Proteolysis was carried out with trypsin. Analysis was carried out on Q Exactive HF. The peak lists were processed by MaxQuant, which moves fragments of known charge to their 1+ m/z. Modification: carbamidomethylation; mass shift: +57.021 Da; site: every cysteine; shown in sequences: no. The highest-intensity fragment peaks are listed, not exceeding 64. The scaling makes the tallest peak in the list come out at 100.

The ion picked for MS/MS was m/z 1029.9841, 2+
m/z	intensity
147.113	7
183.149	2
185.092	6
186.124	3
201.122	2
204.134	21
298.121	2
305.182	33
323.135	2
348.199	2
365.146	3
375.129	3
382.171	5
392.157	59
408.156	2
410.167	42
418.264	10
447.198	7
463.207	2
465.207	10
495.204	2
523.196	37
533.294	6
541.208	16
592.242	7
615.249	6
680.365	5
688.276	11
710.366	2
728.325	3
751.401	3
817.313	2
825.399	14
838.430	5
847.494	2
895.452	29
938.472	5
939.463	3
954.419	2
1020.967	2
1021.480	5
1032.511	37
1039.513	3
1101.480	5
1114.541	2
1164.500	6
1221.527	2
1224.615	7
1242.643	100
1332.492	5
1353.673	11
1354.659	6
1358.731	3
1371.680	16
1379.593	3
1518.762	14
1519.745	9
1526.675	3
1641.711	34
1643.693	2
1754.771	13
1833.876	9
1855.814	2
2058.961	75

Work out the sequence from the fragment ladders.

With m/z 1029.9841 and charge 2+, the precursor has a neutral mass of 2057.954 Da.

y ions, from the C-terminus, starting at water plus a proton (19.018):
y1 147.113: +128.095 = K
y2 204.134: +57.021 = G
y3 305.182: +101.048 = T
y4 418.264: +113.082 = L/I
y5 533.294: +115.030 = D
y6 680.365: +147.071 = F
y7 751.401: +71.036 = A
y8 838.430: +87.029 = S
y9 895.452: +57.022 = G
y10 1032.511: +137.059 = H
y12 1242.643: +210.132 = a gap (could be L/I + P, in either order)
y13 1371.680: +129.037 = E
y14 1518.762: +147.082 = F
y? 1833.876: +315.114 = a gap (could be E + W, in either order)
Last y ion to MH+: 225.08 = an open gap

The b ladder begins at 1.007 (a proton) and is read from the N-terminus:
b? 323.135: +322.128 = an open gap
b? 410.167: +87.032 = S
b? 541.208: +131.041 = M
b? 688.276: +147.068 = F
b? 817.313: +129.037 = E
b? 1164.500: +347.187 = an open gap
b? 1221.527: +57.027 = G
b? 1379.593: +158.066 = a gap (could be A + S, or G + T, in either order)
b? 1526.675: +147.082 = F
b? 1641.711: +115.036 = D

Between the cleavages of b 323.135 and y 1833.876, by the precursor mass: 97.04 = P

Reading, N- to C-terminus: [225.08]PSMFE[210.132]HGSAFDLTGK (unresolved stretches are given as masses). L = Leu or Ile.

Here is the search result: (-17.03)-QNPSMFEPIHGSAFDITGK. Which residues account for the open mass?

225.08: (-17.03)-QN, 225.075 by calculation
210.132: PI, 210.137 by calculation
The whole peptide comes to 2057.952 Da, against 2057.954 measured.

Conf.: confident, 99%
What each peak is:
  147.113 y1
  185.092 internal PS
  186.124 y2-H2O
  204.134 y2
  305.182 y3
  323.135 b3
  382.171 a4
  392.157 b4-H2O
  408.156 internal MFE
  410.167 b4
  418.264 y4
  523.196 b5-H2O
  533.294 y5
  541.208 b5
  592.242 internal PSMFE
  680.365 y6
  688.276 b6
  751.401 y7
  817.313 b7
  825.399 y15 2+
  838.430 y8
  895.452 y9
  1020.967 parent-H2O 2+
  1021.480 parent-NH3 2+
  1032.511 y10
  1164.500 b10
  1221.527 b11
  1224.615 y12-H2O
  1242.643 y12
  1353.673 y13-H2O
  1354.659 y13-NH3
  1371.680 y13
  1379.593 b13
  1518.762 y14
  1526.675 b14
  1641.711 b15
  1754.771 b16
  1833.876 y17
  1855.814 b17
  2058.961 parent